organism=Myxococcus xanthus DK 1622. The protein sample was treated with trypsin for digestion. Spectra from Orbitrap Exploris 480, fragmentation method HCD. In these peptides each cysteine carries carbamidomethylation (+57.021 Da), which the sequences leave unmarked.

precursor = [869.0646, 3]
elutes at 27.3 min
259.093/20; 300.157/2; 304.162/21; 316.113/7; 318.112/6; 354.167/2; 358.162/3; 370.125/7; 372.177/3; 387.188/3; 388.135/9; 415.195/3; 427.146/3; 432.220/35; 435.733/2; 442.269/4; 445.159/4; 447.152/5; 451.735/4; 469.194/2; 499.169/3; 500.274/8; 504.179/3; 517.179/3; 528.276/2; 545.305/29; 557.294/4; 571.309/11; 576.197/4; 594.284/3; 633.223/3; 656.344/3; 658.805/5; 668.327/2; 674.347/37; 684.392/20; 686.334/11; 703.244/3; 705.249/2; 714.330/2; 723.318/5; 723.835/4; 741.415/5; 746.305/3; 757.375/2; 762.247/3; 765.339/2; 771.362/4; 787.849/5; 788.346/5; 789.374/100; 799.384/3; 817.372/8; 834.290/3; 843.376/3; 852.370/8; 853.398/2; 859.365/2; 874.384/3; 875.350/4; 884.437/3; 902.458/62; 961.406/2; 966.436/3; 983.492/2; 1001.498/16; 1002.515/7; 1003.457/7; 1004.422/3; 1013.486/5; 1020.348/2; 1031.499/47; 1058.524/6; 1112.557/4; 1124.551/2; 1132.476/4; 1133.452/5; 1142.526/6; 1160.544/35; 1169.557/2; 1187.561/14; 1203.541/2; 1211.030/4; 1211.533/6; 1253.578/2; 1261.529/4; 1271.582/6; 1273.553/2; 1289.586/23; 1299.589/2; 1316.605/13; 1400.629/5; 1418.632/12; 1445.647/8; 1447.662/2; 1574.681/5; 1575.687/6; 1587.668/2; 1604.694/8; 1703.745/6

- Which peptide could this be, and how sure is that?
  AIKEELGEMGEEEEELDELQER
Confidence: 0.99

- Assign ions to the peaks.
  internal-EE = 259.093 | internal-ELG = 300.157 | y2 = 304.162 | internal-GEE = 316.113 | internal-GEM = 318.112 | internal-EEL-18 = 354.167 | internal-ELD = 358.162 | internal-EEE-18 = 370.125 | internal-EEL = 372.177 | internal-KEE = 387.188 | internal-EEE = 388.135 | y3-17 = 415.195 | y3 = 432.220 | b8^2+ = 435.733 | b4 = 442.269 | internal-GEEE = 445.159 | internal-EMGE = 447.152 | y7^2+ = 451.735 | internal-IKEE = 500.274 | internal-EEEE = 517.179 | y4-17 = 528.276 | y4 = 545.305 | b5 = 571.309 | b11^2+ = 594.284 | b12^2+ = 658.805 | y5 = 674.347 | b6 = 684.392 | b7 = 741.415 | y12-18^2+ = 765.339 | y6-18 = 771.362 | b14^2+ = 787.849 | b14^2+ isotope = 788.346 | y6 = 789.374 | b15^2+ = 852.370 | y14-18^2+ = 859.365 | y7 = 902.458 | y16^2+ = 961.406 | b9-18 = 983.492 | b9 = 1001.498 | y8-18 = 1013.486 | y8 = 1031.499 | b10 = 1058.524 | y9-18 = 1142.526 | y9 = 1160.544 | b11-18 = 1169.557 | b11 = 1187.561 | y20^2+ = 1211.030 | y20^2+ isotope = 1211.533 | y10-18 = 1271.582 | y10 = 1289.586 | b12-17 = 1299.589 | b12 = 1316.605 | y11-18 = 1400.629 | y11 = 1418.632 | b13 = 1445.647 | b14 = 1574.681 | b14 isotope = 1575.687 | y13-17 = 1587.668 | y13 = 1604.694 | b15 = 1703.745

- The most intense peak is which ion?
  The peak at m/z 789.374 comes from y6, that is, the last 6 residues (DELQER), charge 1+.

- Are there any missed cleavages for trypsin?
  Yes: after K3 (1 in all).

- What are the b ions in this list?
  b4, b5, b6, b7, b8, b9, b10, b11, b12, b13, b14 and b15.